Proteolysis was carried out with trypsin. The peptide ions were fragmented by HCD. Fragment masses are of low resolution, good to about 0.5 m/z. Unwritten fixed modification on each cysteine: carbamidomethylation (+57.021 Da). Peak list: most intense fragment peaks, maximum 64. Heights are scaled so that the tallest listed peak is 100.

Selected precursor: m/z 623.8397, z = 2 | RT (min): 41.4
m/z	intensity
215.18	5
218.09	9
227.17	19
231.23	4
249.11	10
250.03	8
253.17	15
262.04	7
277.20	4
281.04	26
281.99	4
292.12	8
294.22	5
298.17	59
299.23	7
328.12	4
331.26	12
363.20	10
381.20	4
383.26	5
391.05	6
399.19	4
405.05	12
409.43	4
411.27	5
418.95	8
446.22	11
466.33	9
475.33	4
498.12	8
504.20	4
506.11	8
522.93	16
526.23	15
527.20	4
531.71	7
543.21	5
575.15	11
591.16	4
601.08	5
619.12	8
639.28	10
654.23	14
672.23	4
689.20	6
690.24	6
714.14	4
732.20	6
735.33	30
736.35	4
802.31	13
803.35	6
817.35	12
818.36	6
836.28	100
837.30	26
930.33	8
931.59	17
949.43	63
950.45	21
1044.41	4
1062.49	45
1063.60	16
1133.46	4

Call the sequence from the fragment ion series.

Neutral mass 1245.665 Da (precursor m/z 623.8397, 2+).

Reading from the C-terminal end, the y series starts at water plus a proton (19.018):
y2 218.09: +199.07 = perhaps A + K/Q (order unknown)
y3 331.26: +113.17 = L/I
y4 446.22: +114.96 = D
y5 575.15: +128.93 = E
y6 735.33: +160.18 = C(+57.02)
y7 836.28: +100.95 = T
y8 949.43: +113.15 = L/I
y9 1062.49: +113.06 = L/I
What remains between the final y ion and the whole peptide (MH+)? 184.18 = perhaps A + L/I, or P + S (order unknown)

The b series goes from the N-terminus, and its starting value is a proton (1.007):
b ion 298.17: +297.16 = perhaps C(+57.02) + H (order unknown)
b ion 411.27: +113.10 = L/I
b ion 672.23: +260.96 = perhaps C(+57.02) + T, or F + N, or M(+15.99) + N (order unknown)

Together the steps give [184.18 Da]LLTCEDL[199.07 Da], with each open stretch written as its mass. L is written for L/I.

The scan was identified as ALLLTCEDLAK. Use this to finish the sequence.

184.18: AL, 184.121 by calculation
199.07: AK, 199.132 by calculation
The whole peptide comes to 1245.664 Da, against 1245.665 measured.

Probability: 99%
Assigned peaks:
m/z 218.09: y2
m/z 298.17: b3
m/z 331.26: y3
m/z 383.26: a4
m/z 411.27: b4
m/z 418.95: y7^2
m/z 446.22: y4
m/z 466.33: y8-18^2
m/z 475.33: y8^2
m/z 522.93: y9-18^2
m/z 531.71: y9^2
m/z 575.15: y5
m/z 654.23: b6-18
m/z 672.23: b6
m/z 735.33: y6
m/z 736.35: y6 isotope
m/z 836.28: y7
m/z 837.30: y7 isotope
m/z 949.43: y8
m/z 950.45: y8 isotope
m/z 1044.41: y9-18
m/z 1062.49: y9
m/z 1063.60: y9 isotope